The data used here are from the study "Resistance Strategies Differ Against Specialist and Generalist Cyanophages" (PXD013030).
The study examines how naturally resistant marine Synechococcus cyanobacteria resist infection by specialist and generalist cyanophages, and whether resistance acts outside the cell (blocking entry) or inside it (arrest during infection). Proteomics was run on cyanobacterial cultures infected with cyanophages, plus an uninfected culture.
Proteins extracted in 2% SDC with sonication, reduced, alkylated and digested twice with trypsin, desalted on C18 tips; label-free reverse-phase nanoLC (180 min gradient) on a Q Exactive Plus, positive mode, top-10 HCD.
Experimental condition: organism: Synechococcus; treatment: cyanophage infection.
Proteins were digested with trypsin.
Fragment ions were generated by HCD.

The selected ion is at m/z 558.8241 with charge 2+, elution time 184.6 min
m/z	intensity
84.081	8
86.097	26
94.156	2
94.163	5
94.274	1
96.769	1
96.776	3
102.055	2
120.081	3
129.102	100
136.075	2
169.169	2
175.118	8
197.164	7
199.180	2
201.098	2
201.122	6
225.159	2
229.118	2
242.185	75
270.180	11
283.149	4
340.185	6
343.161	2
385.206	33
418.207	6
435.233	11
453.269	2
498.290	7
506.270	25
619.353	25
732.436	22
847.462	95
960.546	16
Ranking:
1) (+57.02)-VIDLLAPYR (85%)
Calculated monoisotopic mass: 1115.6339 Da | Error: -0.2 ppm | Intensity explained: 90% | Order not fixed by the main ion series: P7-Y8
Fragment assignments: {"175.118": "y1", "435.233": "y3", "506.270": "y4", "619.353": "y5", "732.436": "y6", "847.462": "y7", "960.546": "y8", "270.180": "b2", "385.206": "b3", "498.290": "b4", "418.207": "y3-17", "129.102": "a1", "242.185": "a2", "201.122": "int. ID-28", "229.118": "int. ID", "86.097": "Imm-L/I", "136.075": "Imm-Y"}